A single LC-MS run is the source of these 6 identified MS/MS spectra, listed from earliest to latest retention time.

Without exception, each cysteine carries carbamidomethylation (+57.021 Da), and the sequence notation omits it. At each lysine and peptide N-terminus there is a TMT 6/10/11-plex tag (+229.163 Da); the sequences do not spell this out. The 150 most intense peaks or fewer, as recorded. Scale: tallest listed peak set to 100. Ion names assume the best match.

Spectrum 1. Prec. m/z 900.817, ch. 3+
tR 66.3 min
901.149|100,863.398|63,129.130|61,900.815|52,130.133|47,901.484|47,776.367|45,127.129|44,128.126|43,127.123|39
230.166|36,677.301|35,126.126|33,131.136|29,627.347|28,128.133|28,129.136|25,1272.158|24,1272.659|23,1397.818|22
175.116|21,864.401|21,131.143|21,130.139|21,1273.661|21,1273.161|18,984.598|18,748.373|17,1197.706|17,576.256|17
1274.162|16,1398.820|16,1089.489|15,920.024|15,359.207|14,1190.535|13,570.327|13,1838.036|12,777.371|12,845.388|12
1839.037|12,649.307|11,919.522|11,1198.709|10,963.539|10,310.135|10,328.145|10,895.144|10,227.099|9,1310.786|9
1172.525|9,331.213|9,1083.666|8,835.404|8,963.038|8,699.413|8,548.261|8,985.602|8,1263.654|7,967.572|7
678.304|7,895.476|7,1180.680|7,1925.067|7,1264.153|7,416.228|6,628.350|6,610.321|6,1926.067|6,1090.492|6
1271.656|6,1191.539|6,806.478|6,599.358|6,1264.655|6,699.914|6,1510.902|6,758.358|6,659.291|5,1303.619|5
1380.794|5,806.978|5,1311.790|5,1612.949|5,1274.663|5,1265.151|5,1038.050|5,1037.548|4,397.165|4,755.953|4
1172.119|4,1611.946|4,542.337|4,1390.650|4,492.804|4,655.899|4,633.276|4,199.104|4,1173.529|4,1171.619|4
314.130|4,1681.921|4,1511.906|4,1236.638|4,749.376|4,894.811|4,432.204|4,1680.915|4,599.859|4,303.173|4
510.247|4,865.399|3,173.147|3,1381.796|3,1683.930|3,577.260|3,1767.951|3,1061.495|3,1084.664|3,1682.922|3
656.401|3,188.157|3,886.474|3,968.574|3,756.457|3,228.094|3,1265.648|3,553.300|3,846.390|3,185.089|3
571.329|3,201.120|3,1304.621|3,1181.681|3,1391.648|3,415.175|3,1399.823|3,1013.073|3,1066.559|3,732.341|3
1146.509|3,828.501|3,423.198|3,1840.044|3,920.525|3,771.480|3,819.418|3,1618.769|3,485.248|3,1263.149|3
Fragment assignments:
ion	m/z
tag reporter	126.126
tag reporter	127.123
tag reporter	127.129
tag reporter	128.126
tag reporter	128.133
tag reporter	129.130
tag reporter	129.136
tag reporter	130.133
tag reporter	130.139
tag reporter	131.136
tag reporter	131.143
y1	175.116
SP internal	185.089
PE-CO internal	199.104
TV internal	201.120
PE internal	227.099
whole tag	230.166
y2	303.173
PET-H2O internal	310.135
SPE internal	314.130
PET internal	328.145
a1	331.213
b1	359.207
SPET internal	415.175
b2	416.228
y7^2	492.804
y8^2	542.337
a3	548.261
y5-NH3	553.300
y5	570.327
y5 M+1	571.329
b3	576.256
b3 M+1	577.260
y9^2	599.358
y9^2 M+1	599.859
y6-NH3	610.321
y6	627.347
y6 M+1	628.350
a4	649.307
y10^2	655.899
y10^2 M+1	656.401
b4-H2O	659.291
b4	677.301
b4 M+1	678.304
y11^2	699.413
y11^2 M+1	699.914
a5	748.373
a5 M+1	749.376
y12^2	755.953
y12^2 M+1	756.457
b5-H2O	758.358
b5	776.367
b5 M+1	777.371
y13^2	806.478
y13^2 M+1	806.978
a6	835.404
b6-H2O	845.388
b6-H2O M+1	846.390
b6	863.398
b6 M+1	864.401
b6 M+2	865.399
precursor-H2O^3	894.811
precursor-NH3^3	895.144
precursor-NH3^3 M+1	895.476
precursor^3	900.815
precursor^3 M+1	901.149
precursor^3 M+2	901.484
y15^2	919.522
y15^2 M+1	920.024
y15^2 M+2	920.525
y16^2	963.038
y16^2 M+1	963.539
y7-NH3	967.572
y7-NH3 M+1	968.574
y7	984.598
y7 M+1	985.602
b15^2	1037.548
b15^2 M+1	1038.050
a8	1061.495
y8	1083.666
y8 M+1	1084.664
b8	1089.489
b8 M+1	1090.492
y20^2	1171.619
y20^2 M+1	1172.119
b9-H2O	1172.525
b9-H2O M+1	1173.529
y9-NH3	1180.680
y9-NH3 M+1	1181.681
b9	1190.535
b9 M+1	1191.539
y9	1197.706
y9 M+1	1198.709
b20^2	1263.654
b20^2 M+1	1264.153
b20^2 M+2	1264.655
b20^2 M+3	1265.151
b10	1303.619
b10 M+1	1304.621
y10	1310.786
y10 M+1	1311.790
y11-NH3	1380.794
y11-NH3 M+1	1381.796
b11	1390.650
b11 M+1	1391.648
y11	1397.818
y11 M+1	1398.820
y11 M+2	1399.823
y12	1510.902
y12 M+1	1511.906
y13	1611.946
y13 M+1	1612.949
y15	1838.036
y15 M+1	1839.037
y15 M+2	1840.044
y16	1925.067
y16 M+1	1926.067
Leading candidate: EGCTVSPETISLNVKGPGLQR
Est. probability: 99%
Close rivals: none found
Modified residues: only the fixed ones
Chemical formula: C110[13C]8H200N30[15N]2O37S
Bond coverage: 17 of 20
Precursor neutral mass: 2699.429 Da
Stretches of unproven order: P7-E8, P17-L19

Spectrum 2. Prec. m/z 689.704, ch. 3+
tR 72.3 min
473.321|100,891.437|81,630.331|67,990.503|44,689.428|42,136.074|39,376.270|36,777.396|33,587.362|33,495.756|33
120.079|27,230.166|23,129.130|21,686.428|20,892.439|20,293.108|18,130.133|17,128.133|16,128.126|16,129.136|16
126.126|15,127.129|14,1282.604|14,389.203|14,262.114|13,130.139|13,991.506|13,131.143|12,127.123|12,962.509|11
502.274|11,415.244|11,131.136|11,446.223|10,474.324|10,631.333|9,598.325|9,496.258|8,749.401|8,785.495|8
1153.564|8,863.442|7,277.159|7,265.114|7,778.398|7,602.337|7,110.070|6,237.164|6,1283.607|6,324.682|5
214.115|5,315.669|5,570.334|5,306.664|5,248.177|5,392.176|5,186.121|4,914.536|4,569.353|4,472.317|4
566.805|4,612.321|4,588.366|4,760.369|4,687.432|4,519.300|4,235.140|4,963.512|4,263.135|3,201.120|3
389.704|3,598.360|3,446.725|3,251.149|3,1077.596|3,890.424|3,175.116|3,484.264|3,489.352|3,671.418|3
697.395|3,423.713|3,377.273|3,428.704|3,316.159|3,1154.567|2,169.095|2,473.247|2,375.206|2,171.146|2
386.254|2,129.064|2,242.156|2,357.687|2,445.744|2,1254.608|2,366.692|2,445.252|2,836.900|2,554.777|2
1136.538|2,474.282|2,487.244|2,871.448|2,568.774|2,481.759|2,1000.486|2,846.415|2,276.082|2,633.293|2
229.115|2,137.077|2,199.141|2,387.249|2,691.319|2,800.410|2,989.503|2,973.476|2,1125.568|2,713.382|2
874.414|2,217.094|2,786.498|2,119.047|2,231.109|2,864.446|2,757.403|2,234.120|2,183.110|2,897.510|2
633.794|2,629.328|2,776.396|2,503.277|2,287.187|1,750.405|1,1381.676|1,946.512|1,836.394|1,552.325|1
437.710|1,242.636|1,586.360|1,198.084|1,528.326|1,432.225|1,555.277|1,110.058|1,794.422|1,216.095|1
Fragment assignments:
ion	m/z
imm(F)	120.079
tag reporter	126.126
tag reporter	127.123
tag reporter	127.129
tag reporter	128.126
tag reporter	128.133
tag reporter	129.130
tag reporter	129.136
tag reporter	130.133
tag reporter	130.139
tag reporter	131.136
tag reporter	131.143
imm(Y)	136.074
imm(Y) M+1	137.077
VV-CO internal	171.146
NV-CO internal	186.121
QS-H2O internal	198.084
VV internal	199.141
EV-CO internal	201.120
NV internal	214.115
QS internal	216.095
EV internal	229.115
whole tag	230.166
FN-CO internal	234.120
VY-CO internal	235.140
y2^2	237.164
FN internal	262.114
VY internal	263.135
YE-CO internal	265.114
b1	287.187
YE internal	293.108
y1	376.270
y1 M+1	377.273
a2	387.249
VYE internal	392.176
b2	415.244
y2	473.321
a3	474.282
y2 M+1	474.324
b3-H2O	484.264
b3	502.274
b3 M+1	503.277
y3-H2O	569.353
y3-NH3	570.334
y3	587.362
y3 M+1	588.366
a4	602.337
b4-H2O	612.321
b4	630.331
b4 M+1	631.333
y4	686.428
y4 M+1	687.432
a5	749.401
a5 M+1	750.405
b5-NH3	760.369
b5	777.396
b5 M+1	778.398
y5	785.495
y5 M+1	786.498
a6	863.442
a6 M+1	864.446
b6-NH3	874.414
b6	891.437
b6 M+1	892.439
y6-NH3	897.510
y6	914.536
a7	962.509
a7 M+1	963.512
b7-NH3	973.476
b7	990.503
b7 M+1	991.506
y7	1077.596
a8	1125.568
b8-NH3	1136.538
b8	1153.564
b8 M+1	1154.567
a9	1254.608
b9	1282.604
b9 M+1	1283.607
b10	1381.676
Leading candidate: GQSQFNVYEVVNPK
Est. probability: 99%
Close rivals: none found
Modified residues: only the fixed ones
Chemical formula: C88[13C]8H149N21[15N]2O27
Bond coverage: 13 of 13
Precursor neutral mass: 2066.090 Da
Stretches of unproven order: none

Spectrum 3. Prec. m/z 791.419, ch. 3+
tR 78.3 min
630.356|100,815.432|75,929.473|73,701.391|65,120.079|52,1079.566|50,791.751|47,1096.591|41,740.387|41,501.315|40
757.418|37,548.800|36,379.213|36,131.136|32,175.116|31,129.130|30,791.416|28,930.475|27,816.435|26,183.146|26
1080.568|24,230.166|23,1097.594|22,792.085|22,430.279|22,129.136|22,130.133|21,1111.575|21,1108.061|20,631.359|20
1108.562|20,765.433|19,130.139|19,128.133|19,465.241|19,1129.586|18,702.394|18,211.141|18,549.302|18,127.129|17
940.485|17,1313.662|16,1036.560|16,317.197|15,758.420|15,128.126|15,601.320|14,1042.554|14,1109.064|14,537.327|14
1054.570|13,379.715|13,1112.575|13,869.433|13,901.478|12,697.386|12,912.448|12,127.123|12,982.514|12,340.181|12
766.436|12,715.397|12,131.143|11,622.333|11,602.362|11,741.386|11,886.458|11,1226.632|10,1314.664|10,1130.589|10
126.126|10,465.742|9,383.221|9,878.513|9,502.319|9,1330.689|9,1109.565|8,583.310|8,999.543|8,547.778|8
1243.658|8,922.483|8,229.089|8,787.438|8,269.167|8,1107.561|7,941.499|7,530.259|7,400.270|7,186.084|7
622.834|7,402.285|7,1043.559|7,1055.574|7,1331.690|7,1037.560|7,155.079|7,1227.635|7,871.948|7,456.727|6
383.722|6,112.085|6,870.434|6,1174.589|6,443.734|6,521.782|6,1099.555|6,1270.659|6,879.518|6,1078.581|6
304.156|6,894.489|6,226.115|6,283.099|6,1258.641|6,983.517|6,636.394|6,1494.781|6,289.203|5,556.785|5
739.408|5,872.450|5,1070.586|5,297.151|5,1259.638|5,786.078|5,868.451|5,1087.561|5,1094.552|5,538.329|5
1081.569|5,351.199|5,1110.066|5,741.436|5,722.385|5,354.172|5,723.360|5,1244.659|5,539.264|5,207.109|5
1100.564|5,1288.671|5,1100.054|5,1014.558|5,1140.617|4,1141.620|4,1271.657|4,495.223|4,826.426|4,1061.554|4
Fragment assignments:
ion	m/z
imm(R-NH3)	112.085
imm(F)	120.079
tag reporter	126.126
tag reporter	127.123
tag reporter	127.129
tag reporter	128.126
tag reporter	128.133
tag reporter	129.130
tag reporter	129.136
tag reporter	130.133
tag reporter	130.139
tag reporter	131.136
tag reporter	131.143
y1	175.116
PL-CO internal	183.146
AN internal	186.084
PL internal	211.141
NN internal	229.089
whole tag	230.166
a1	289.203
y2	304.156
b1	317.197
PLE internal	340.181
y6^2	379.213
y6^2 M+1	379.715
a2	402.285
b2	430.279
y7^2	443.734
b3	501.315
b3 M+1	502.319
y4-NH3	530.259
y9^2	548.800
y9^2 M+1	549.302
PLSRE internal	583.310
a4	602.362
y10^2	622.333
y10^2 M+1	622.834
b4	630.356
b4 M+1	631.359
b5	701.391
b5 M+1	702.394
y12^2	722.385
y6-H2O	739.408
y6-NH3	740.387
y6-NH3 M+1	741.386
y6	757.418
y6 M+1	758.420
a6	787.438
precursor^3	791.416
precursor^3 M+1	791.751
precursor^3 M+2	792.085
b6	815.432
b6 M+1	816.435
y7-H2O	868.451
y7-NH3	869.433
y7-NH3 M+1	870.434
y15^2	871.948
y15^2 M+1	872.450
y7	886.458
a7	901.478
b7-NH3	912.448
b7	929.473
b7 M+1	930.475
y8-NH3	982.514
y8-NH3 M+1	983.517
y8	999.543
a8	1014.558
b8	1042.554
b8 M+1	1043.559
y9-H2O	1078.581
y9-NH3	1079.566
y9-NH3 M+1	1080.568
y9-NH3 M+2	1081.569
y9	1096.591
y9 M+1	1097.594
b9-H2O	1111.575
b9-H2O M+1	1112.575
b9	1129.586
b9 M+1	1130.589
y10-NH3	1226.632
y10-NH3 M+1	1227.635
y10	1243.658
y10 M+1	1244.659
b10-H2O	1258.641
b10-H2O M+1	1259.638
y11-NH3	1313.662
y11-NH3 M+1	1314.664
y11	1330.689
y11 M+1	1331.690
Leading candidate: SLAEANNLSFPLEPLSRER
Est. probability: 99%
Close rivals: none found
Modified residues: only the fixed ones
Chemical formula: C101[13C]4H171N28[15N]O33
Bond coverage: 15 of 18
Precursor neutral mass: 2371.235 Da
Stretches of unproven order: P14-R17
Probable co-eluting peptide: GIHVEIPGAQAESLGPLQVAR/3 at m/z 791.10, with b2 400.270, b3 537.327, b4 636.394, b5 765.433, b6 878.513, y11 1140.617

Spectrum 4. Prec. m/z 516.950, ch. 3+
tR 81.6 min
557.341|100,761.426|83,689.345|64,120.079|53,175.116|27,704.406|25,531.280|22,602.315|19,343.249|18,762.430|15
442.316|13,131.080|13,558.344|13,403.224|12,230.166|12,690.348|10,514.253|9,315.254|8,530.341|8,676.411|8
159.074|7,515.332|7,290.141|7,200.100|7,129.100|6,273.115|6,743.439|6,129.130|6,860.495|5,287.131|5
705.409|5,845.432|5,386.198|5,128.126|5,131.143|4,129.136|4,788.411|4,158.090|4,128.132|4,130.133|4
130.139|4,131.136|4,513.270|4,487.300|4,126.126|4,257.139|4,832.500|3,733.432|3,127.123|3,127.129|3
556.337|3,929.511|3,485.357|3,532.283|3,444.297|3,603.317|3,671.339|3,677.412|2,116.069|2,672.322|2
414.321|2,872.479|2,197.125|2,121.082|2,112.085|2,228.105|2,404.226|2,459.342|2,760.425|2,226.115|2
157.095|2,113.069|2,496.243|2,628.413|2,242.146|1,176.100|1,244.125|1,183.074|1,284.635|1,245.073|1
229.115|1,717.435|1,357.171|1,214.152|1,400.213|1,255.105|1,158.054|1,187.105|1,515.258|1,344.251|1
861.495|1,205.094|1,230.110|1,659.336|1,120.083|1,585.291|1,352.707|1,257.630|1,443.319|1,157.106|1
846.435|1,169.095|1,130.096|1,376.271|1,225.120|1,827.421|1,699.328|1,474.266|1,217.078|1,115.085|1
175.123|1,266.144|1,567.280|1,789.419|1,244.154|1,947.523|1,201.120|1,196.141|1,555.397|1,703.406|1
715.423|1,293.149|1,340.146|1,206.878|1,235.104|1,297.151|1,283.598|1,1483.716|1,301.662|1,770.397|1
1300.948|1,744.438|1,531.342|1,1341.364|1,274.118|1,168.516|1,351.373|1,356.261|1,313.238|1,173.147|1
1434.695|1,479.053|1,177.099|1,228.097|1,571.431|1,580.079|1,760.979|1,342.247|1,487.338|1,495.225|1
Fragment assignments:
ion	m/z
imm(R-NH3)	112.085
imm(F)	120.079
imm(F) M+1	121.082
tag reporter	126.126
tag reporter	127.123
tag reporter	127.129
tag reporter	128.126
tag reporter	128.132
GV-CO internal	129.100
tag reporter	129.130
tag reporter	129.136
tag reporter	130.133
tag reporter	130.139
SA-CO internal	131.080
tag reporter	131.136
tag reporter	131.143
GV internal	157.095
y1-H2O	157.106
y1-NH3	158.090
SA internal	159.074
VS-H2O internal	169.095
y1	175.116
FG-CO internal	177.099
VS internal	187.105
AQ internal	200.100
LD-CO internal	201.120
FG internal	205.094
QL-CO internal	214.152
GVS-H2O internal	226.115
LD internal	229.115
whole tag	230.166
QL internal	242.146
GVS internal	244.125
y4-H2O^2	257.139
y4-NH3^2	257.630
y4^2	266.144
y2-NH3	273.115
y2-NH3 M+1	274.118
SAQ internal	287.131
y2	290.141
y5-NH3^2	293.149
y5^2	301.662
a1	315.254
b1	343.249
b1 M+1	344.251
QLD internal	357.171
y3-NH3	386.198
SAQL internal	400.213
y3	403.224
y3 M+1	404.226
a2	414.321
b2	442.316
b2 M+1	443.319
y4-H2O	513.270
y4-NH3	514.253
y4-NH3 M+1	515.258
y4	531.280
y4 M+1	532.283
b3	557.341
b3 M+1	558.344
y5-NH3	585.291
y5	602.315
y5 M+1	603.317
y6-H2O	671.339
y6-NH3	672.322
a4	676.411
a4 M+1	677.412
y6	689.345
y6 M+1	690.348
b4	704.406
b4 M+1	705.409
a5	733.432
b5	761.426
b5 M+1	762.430
y7-H2O	770.397
y7	788.411
y7 M+1	789.419
y8-H2O	827.421
a6	832.500
y8	845.432
y8 M+1	846.435
b6	860.495
b6 M+1	861.495
b7-H2O	929.511
b7	947.523
Leading candidate: LVDFGVSAQLDR
Est. probability: 99%
Close rivals: none found
Modified residues: only the fixed ones
Chemical formula: C66[13C]4H114N17[15N]O21
Bond coverage: 11 of 11
Precursor neutral mass: 1547.828 Da
Stretches of unproven order: none

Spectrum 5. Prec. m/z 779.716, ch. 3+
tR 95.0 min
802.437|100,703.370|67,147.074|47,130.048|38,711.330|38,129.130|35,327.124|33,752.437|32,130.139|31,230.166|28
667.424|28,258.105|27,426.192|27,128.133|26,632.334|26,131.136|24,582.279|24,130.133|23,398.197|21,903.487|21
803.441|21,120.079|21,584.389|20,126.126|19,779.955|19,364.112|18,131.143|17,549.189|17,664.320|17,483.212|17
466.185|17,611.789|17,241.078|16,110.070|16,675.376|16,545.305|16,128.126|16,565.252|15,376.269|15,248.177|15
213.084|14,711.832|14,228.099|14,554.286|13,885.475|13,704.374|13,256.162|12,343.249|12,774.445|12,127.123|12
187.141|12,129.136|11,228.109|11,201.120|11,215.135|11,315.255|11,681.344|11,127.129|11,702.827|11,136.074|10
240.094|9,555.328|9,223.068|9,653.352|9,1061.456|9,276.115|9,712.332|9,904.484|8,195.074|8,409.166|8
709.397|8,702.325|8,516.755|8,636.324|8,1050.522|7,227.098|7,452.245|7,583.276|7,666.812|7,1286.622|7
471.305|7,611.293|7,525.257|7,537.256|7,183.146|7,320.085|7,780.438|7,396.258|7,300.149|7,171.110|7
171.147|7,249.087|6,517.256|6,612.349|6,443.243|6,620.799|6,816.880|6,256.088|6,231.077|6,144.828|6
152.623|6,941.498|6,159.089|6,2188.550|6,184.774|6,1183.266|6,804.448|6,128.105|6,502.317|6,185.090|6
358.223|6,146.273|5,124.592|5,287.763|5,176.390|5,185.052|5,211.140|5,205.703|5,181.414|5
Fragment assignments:
ion	m/z
tag reporter	126.126
tag reporter	127.123
tag reporter	127.129
tag reporter	128.126
tag reporter	128.133
tag reporter	129.130
tag reporter	129.136
tag reporter	130.133
tag reporter	130.139
tag reporter	131.136
tag reporter	131.143
y1	147.074
whole tag	230.166
y2-H2O	258.105
y2	276.115
AVE internal	300.149
a1	315.255
M[+15.9949]DG internal	320.085
b1	343.249
TM[+15.9949]D internal	364.112
VTLE internal	443.243
b3	545.305
b4	632.334
a5	675.376
b5	703.370
b5 M+1	704.374
a6	774.445
b6	802.437
b6 M+1	803.441
b6 M+2	804.448
b7-H2O	885.475
b7	903.487
b7 M+1	904.484
b8	1050.522
b11-CH4SO	1286.622
Leading candidate: ISDSAVTM[+15.9949]DGQAVEVVTLEQ
Est. probability: 90%
Close rivals: none found
Modified residues: oxidation on M8
Chemical formula: C95[13C]4H166N23[15N]O38S
Bond coverage: 9 of 19
Precursor neutral mass: 2336.126 Da
Stretches of unproven order: S2-D3, D9-L18

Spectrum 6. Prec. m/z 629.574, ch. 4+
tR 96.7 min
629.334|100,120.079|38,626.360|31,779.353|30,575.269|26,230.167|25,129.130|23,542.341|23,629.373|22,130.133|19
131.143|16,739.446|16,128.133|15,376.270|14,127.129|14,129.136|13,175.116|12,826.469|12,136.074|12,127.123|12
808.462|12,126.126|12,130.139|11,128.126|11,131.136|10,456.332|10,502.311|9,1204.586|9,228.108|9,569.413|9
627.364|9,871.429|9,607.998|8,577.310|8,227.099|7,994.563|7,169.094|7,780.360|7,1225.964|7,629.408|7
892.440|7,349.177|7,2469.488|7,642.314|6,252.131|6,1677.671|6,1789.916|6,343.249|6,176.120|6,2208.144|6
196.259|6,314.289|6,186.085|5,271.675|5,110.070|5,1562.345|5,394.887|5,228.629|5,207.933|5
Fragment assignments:
ion	m/z
imm(F)	120.079
tag reporter	126.126
tag reporter	127.123
tag reporter	127.129
tag reporter	128.126
tag reporter	128.133
tag reporter	129.130
tag reporter	129.136
tag reporter	130.133
tag reporter	130.139
tag reporter	131.136
tag reporter	131.143
imm(Y)	136.074
PA internal	169.094
y1	175.116
PE internal	227.099
whole tag	230.167
GPP internal	252.131
y3	349.177
y5	575.269
b4	626.360
b4 M+1	627.364
y13-H2O^2	642.314
b5	739.446
y7	779.353
y7 M+1	780.360
b6-H2O	808.462
b6	826.469
y8	892.440
b8	994.563
y12	1204.586
Leading candidate: GPLELSPAYGPPGSALGFPESSR
Est. probability: 90%
Close rivals: none found
Modified residues: only the fixed ones
Chemical formula: C111[13C]4H176N27[15N]O35
Bond coverage: 10 of 22
Precursor neutral mass: 2514.267 Da
Stretches of unproven order: G1-E4, P7-A8, Y9-P11, P12-A15, G17-F18, P19-E20

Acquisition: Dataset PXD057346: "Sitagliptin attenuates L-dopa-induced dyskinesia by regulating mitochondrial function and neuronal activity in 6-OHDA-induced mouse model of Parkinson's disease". Organism of origin: Mus musculus. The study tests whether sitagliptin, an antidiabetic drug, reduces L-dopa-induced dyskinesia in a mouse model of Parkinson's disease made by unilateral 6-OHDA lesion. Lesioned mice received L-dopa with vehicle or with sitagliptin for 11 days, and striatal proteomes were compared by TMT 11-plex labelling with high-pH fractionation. Sample details: run type: fraction series; material: striatum; mixed conditions: vehicle + L-dopa and sitagliptin + L-dopa; fraction: fraction 05. The digesting enzyme was trypsin. Spectra were acquired by HCD fragmentation; the instrument was Orbitrap Exploris 240.